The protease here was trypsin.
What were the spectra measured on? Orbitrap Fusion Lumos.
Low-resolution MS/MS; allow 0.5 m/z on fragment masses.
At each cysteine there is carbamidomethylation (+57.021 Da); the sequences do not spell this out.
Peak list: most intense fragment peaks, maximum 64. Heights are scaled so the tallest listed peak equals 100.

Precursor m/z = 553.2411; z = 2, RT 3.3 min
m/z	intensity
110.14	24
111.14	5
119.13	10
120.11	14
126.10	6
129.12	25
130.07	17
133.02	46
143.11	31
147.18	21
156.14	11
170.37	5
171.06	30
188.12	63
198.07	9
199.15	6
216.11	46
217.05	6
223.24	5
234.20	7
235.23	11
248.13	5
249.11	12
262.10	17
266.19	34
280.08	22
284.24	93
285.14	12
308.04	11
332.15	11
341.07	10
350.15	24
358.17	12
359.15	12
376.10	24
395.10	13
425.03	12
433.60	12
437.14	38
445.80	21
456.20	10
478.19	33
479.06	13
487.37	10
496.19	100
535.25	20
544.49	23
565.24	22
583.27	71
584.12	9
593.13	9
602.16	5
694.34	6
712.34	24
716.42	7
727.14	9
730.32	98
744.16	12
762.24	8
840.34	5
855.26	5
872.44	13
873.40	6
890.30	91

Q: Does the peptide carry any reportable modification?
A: No.

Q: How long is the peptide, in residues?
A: The peptide has 9 residues.

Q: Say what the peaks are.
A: 147.18 = y1 +K, 284.24 = y2 +H, 496.19 = y4 +PD, 583.27 = y5 +S, 730.32 = y6 +F, 890.30 = y7 +C, 445.80 = y7^2, 216.11 = b2 +NT, 376.10 = b3 +C, 129.12 = y1-H2O, 266.19 = y2-H2O, 565.24 = y5-H2O, 712.34 = y6-H2O, 198.07 = b2-H2O, 358.17 = b3-H2O, 359.15 = b3-NH3, 593.13 = b5-NH3, 188.12 = a2, 544.49 = precursor-H2O^2, 110.14 = imm(H), 120.11 = imm(F), 584.12 = y5 isotope

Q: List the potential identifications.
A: NTCFSPDHK
Probability correct: 0.99